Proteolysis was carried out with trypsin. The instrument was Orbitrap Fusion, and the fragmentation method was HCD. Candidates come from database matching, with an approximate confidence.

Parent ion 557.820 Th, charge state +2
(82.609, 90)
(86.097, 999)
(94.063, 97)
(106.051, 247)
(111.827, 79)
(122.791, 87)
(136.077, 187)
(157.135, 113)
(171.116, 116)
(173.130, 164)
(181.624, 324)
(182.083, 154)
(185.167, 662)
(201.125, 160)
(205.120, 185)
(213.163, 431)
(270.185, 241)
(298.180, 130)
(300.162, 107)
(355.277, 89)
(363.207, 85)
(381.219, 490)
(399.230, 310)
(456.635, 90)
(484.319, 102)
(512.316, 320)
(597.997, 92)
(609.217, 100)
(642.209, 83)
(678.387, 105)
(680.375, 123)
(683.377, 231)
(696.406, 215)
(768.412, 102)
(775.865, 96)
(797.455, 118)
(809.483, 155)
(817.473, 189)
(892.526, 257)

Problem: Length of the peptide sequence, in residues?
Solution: The peptide has 11 residues.

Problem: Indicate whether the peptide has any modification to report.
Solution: Modifications to report: none.

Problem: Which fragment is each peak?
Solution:
- immonium L/I, 86.097
- a_2, 185.167
- b_2, 213.163
- b_5, 512.316
- int. VGLE, 399.230
- b_9-H2O, 892.526
- y_1, 106.051
- b_3, 270.185
- b_7, 696.406
- y_2, 205.120
- int. SL-CO, 173.130
- int. SL, 201.125
- b_8, 809.483
- int. PSL, 298.180
- int. GL, 171.116
- int. GLE, 300.162
- b_7-H2O, 678.387
- a_5, 484.319

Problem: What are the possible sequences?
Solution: LVGLEPSLTVS (very strong, 98%)

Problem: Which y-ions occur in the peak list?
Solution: y1 and y2.

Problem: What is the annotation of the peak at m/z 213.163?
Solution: mz=213.163; ion=b_2; description=the first 2 residues (LV), charge 1+

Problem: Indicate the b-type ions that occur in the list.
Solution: b2, b3, b5, b7 and b8.

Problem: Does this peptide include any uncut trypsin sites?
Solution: Zero.